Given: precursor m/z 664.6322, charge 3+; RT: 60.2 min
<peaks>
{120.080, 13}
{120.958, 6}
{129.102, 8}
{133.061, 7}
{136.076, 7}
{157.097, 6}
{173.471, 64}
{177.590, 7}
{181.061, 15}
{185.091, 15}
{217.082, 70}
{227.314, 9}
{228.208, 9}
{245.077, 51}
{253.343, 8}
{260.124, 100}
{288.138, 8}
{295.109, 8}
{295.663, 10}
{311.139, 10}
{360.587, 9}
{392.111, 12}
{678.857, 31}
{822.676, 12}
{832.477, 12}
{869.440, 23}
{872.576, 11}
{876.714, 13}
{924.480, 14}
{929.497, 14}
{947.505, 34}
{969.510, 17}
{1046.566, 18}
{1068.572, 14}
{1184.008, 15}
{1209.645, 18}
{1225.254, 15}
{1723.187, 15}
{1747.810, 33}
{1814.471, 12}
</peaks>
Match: DEDEM(ox)FYVDLDKKETV
Assignment confidence: 0.90
Monoisotopic mass: 1990.8718 Da
Error: +1.5 ppm
Backbone bonds with an ion: 6 of 15
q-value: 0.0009
Protein: HLA class II histocompatibility antigen, DP alpha 1 chain (HLA-DPA1, P20036)
Location: 58-73
Species: Homo sapiens
Residues the ladder does not order: D1-E2, D3-M5, L10-V16
Ions assigned:
  120.080 immonium F
  136.076 immonium Y
  217.082 a(2)+
  245.077 b(2)+
  392.111 DEM(ox) internal
  678.857 y(11)++
  832.477 y(7)+
  929.497 y(8)-H2O+
  947.505 y(8)+
  1046.566 y(9)+
  1209.645 y(10)+
  1747.810 y(14)+

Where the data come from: The analysed material came from Homo sapiens. Peptides presented by HLA-DQ8 were immunopurified from one EBV-transformed B lymphoblastoid cell line to identify linear, spliced and modified peptides. The design is a single sample split into HPLC fractions, with no comparison between conditions. Sample conditions: material: B lymphoblastoid cells (EBV-transformed), HLA-DQ8 immunopurified peptides; extract: anti-HLA-DQ immunoaffinity, acid elution. No digest: the peptides were measured without adding a protease. The mass spectrometer used for acquisition was Orbitrap Fusion.